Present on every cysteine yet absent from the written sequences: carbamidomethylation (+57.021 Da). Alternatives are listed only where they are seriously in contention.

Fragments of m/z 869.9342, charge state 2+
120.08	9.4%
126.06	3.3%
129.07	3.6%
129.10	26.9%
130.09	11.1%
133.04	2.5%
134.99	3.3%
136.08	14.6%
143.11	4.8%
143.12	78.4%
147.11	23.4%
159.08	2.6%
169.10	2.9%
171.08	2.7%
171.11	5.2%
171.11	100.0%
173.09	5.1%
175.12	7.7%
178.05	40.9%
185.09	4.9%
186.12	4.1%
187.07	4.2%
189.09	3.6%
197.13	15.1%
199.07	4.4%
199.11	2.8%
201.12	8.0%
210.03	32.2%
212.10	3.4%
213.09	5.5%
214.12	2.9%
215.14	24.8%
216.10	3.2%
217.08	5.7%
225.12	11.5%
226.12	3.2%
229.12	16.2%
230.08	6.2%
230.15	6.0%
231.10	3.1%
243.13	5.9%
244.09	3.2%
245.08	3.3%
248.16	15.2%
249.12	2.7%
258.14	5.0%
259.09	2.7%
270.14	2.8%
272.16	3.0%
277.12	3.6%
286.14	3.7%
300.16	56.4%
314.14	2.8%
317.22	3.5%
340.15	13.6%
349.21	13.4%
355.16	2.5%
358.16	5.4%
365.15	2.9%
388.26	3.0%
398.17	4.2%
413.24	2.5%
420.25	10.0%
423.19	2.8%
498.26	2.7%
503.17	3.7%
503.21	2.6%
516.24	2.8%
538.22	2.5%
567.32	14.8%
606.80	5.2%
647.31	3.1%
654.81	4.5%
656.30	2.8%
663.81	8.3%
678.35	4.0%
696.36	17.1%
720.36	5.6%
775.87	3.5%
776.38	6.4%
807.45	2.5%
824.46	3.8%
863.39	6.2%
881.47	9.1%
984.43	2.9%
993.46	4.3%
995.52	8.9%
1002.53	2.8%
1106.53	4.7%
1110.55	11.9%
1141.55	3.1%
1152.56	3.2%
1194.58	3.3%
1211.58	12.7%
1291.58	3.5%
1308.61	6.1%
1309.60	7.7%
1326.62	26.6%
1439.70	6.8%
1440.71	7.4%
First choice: AVEIDTDNGKEFATTK
How sure: confident
Mods: none | Monoisotopic mass: 1737.8421 Da | Bond coverage: 14 of 15 | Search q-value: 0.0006 | Cleavage: one end was not made by the enzyme
What each peak is:
ion	m/z
y1+	147.11
y2+	248.16
y3+	349.21
y4+	420.25
y5+	567.32
y6+	696.36
y7+	824.46
y8+	881.47
y9+	995.52
y9++	498.26
y10+	1110.55
y11+	1211.58
y12+	1326.62
y12++	663.81
y13+	1439.70
y13++	720.36
b2+	171.11
b3+	300.16
b4+	413.24
y1-H2O+	129.10
y1-NH3+	130.09
y2-H2O+	230.15
y6-H2O+	678.35
y12-H2O+	1308.61
y12-NH3+	1309.60
y12-H2O++	654.81
y14-H2O++	775.87
a2+	143.12
a3+	272.16
int. AT	173.09
int. GK	186.12
int. DT-CO	189.09
int. DT-H2O	199.07
int. VE-CO	201.12
int. EI-CO	215.14
int. DT	217.08
int. EI-H2O	225.12
int. VE	229.12
int. DN	230.08
int. EI	243.13
int. EF-CO	249.12
int. KE	258.14
int. EF	277.12
int. EID-H2O	340.15
int. EID	358.16
imm(F)	120.08
y14-H2O++ isotope	776.38
y13+ isotope	1440.71

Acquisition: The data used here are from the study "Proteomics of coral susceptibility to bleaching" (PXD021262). The study asks how coral proteomes relate to susceptibility to thermal bleaching. Colonies of Montipora capitata were split in half; one half was heated to 30°C to induce bleaching while the other stayed at ambient 25°C, and samples were taken before bleaching and at time points through recovery. Experimental condition: organism: Montipora capitata; material: coral tissue and skeletal matrix. Proteolysis: trypsin. Fragment spectra were generated by HCD and measured on Q Exactive.